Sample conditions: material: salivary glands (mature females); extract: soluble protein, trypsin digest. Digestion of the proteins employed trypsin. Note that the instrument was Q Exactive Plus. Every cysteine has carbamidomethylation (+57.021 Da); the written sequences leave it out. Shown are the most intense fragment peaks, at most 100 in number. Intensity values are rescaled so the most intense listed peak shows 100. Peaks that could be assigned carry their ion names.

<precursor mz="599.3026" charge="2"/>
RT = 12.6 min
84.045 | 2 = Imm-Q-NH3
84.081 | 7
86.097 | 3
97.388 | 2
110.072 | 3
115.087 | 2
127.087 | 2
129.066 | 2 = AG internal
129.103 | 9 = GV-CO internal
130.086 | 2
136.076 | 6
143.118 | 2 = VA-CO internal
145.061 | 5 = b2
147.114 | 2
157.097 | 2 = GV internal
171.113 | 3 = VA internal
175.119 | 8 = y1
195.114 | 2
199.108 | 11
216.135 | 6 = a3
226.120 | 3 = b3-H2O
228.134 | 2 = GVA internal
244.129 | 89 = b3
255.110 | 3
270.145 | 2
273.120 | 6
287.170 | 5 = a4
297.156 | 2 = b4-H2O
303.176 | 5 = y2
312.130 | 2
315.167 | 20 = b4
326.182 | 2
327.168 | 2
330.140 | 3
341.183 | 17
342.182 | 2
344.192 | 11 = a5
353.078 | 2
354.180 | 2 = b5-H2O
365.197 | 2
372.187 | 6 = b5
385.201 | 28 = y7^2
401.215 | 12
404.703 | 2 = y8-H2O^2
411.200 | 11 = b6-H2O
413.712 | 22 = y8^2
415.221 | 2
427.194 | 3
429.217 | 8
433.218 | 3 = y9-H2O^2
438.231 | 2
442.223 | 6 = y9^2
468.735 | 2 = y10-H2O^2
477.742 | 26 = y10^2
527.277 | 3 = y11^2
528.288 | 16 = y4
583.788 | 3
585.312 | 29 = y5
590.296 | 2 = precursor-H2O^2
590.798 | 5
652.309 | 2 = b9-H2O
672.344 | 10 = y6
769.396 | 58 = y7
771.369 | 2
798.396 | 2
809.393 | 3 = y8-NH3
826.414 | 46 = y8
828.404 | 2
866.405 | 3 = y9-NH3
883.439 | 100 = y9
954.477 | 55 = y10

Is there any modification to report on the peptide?
No, nothing to report.

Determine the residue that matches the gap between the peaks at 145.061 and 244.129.
A difference of 99.068 is observed; it matches valine (V), residue mass 99.068.

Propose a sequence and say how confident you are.
SGVAGGPSGPQQR (very high, 99%)

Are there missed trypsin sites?
Zero missed sites.